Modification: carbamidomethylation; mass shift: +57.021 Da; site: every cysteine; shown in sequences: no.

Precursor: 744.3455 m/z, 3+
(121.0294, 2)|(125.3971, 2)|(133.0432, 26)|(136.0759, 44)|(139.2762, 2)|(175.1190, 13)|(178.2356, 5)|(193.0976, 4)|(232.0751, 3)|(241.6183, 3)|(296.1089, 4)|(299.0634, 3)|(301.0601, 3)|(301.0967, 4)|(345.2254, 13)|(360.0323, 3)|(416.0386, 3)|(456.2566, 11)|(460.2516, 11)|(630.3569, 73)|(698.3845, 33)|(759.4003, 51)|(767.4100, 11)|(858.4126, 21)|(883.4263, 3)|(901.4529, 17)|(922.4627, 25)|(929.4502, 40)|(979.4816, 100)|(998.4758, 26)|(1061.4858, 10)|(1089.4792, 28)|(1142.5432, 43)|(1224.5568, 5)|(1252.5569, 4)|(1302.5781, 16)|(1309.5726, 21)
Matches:
  IRADIECACYGYEGIDAVR - 99%
Mods: only the fixed ones
Chemical formula: C94H147N27O32S2
Intensity explained: 88%
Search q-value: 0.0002
Ions assigned: 979.48: y(9)+; 630.36: y(6)+; 759.40: y(7)+; 136.08: imm. Y; 1142.54: y(10)+; 929.45: b(8)+; 698.38: b(6)+; 1089.48: b(9)+; 133.04: imm. C(cam); 922.46: y(8)+; 1309.57: b(11)+; 858.41: b(7)+; 901.45: a(8)+; 1302.58: y(11)+; 175.12: y(1)+; 345.23: y(3)+; 456.26: b(4)+; 460.25: y(4)+; 1061.49: a(9)+; 232.08: int CA

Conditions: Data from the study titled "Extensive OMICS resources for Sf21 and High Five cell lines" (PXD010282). The study's record names Spodoptera frugiperda and Trichoplusia ni. Conditions of this sample: strain: High Five; material: cells; extract: tryptic peptides, high pH reversed-phase prefractionated; method: MaxQuant Andromeda peak list, HCD FTMS. Proteins were cut into peptides with trypsin. These are deconvoluted peaks, so an ion of higher charge, the precursor included, can appear at its 1+ m/z.